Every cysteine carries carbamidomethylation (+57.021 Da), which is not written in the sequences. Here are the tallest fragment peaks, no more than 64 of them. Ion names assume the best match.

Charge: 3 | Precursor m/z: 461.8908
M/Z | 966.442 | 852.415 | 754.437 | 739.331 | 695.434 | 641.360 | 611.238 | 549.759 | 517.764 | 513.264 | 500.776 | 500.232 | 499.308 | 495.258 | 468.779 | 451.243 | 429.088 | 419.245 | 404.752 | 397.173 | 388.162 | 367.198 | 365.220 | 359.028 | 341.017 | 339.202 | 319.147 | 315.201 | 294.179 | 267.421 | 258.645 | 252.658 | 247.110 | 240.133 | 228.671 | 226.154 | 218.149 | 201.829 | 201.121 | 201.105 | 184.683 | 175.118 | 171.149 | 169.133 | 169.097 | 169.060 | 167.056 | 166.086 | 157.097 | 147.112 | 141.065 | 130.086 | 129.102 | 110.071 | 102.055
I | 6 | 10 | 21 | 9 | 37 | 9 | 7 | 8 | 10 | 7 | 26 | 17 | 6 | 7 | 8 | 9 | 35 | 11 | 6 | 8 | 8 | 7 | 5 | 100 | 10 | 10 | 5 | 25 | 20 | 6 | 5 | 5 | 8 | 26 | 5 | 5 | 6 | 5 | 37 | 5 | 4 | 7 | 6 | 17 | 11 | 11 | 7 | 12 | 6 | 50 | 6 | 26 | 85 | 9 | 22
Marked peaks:
147.112 y1
218.149 y2
315.201 y3
611.238 y5
739.331 y6
852.415 y7
500.232 y8(2+)
549.759 y9(2+)
129.102 y1-H2O
130.086 y1-NH3
201.121 y2-NH3
513.264 y5-H3PO4
641.360 y6-H3PO4
754.437 y7-H3PO4
451.243 y8-H3PO4(2+)
500.776 y9-H3PO4(2+)
517.764 y9-CH4SO(2+)
169.060 b2-H2O
367.198 b4-H2O
102.055 a1
Peptide: EGVVM[+15.9949]LKES[+79.9663]PAK
Match probability: 0.99
Modifications: oxidation on M5 and phosphorylation on S9 | Precursor error: -0.8 ppm | Explained intensity: 48% | Bond coverage: 8 of 11 | Observed mass: 1382.651 Da | Residues the ladder does not order: E1-V3, E8-S9

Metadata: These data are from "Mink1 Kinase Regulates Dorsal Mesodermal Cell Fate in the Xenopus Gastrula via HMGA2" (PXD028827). Species sampled: Xenopus tropicalis. Sample details: material: whole embryo lysate, soluble fraction; genotype: wild type; treatment: uninjected control; time: stage 12. Note that the instrument was LTQ Orbitrap Elite.